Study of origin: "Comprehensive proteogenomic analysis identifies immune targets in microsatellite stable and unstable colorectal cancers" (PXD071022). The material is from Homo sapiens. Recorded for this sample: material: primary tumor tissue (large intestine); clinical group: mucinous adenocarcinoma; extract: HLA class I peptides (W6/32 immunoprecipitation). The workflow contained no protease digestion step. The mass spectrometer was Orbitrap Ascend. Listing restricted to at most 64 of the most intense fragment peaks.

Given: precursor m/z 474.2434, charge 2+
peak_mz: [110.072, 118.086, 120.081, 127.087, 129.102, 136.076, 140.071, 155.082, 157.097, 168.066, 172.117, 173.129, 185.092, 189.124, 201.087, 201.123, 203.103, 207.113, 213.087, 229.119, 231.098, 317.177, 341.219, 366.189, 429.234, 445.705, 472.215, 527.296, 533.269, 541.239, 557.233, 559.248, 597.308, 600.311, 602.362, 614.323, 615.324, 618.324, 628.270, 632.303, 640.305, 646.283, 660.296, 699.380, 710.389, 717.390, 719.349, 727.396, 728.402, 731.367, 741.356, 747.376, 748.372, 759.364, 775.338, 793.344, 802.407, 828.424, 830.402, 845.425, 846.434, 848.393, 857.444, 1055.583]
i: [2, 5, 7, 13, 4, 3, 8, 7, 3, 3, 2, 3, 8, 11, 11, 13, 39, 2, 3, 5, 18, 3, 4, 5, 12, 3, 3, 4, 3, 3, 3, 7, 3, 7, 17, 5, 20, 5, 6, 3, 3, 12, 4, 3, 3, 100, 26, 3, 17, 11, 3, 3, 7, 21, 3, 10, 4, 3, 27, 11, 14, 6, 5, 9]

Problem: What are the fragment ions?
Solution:
ion	m/z
y1 +V	118.09
y2 +A	189.12
y6	602.36
y7 +D	717.39
y8 +E	846.43
b2 +TE	231.10
b5 +DGR	559.25
b6 +T	660.30
b7 +V	759.36
b8 +A	830.40
y7-H2O	699.38
y8-H2O	828.42
b2-H2O	213.09
b5-H2O	541.24
b7-H2O	741.36
a2	203.10
a6	632.30
a7	731.37
a8	802.41
int. TV-CO	173.13
int. TV	201.12

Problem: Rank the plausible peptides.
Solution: TEDGRTVAV, 99%

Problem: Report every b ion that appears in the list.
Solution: b2, b5, b6, b7 and b8.

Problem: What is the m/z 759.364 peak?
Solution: The ion b7 gives the peak at m/z 759.364; it corresponds to the first 7 residues (TEDGRTV), charge 1+.

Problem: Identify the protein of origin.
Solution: PWWP domain-containing protein 2B (PWWP2B, Q6NUJ5), residues 482 to 490.

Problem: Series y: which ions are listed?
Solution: y1, y2, y6, y7 and y8.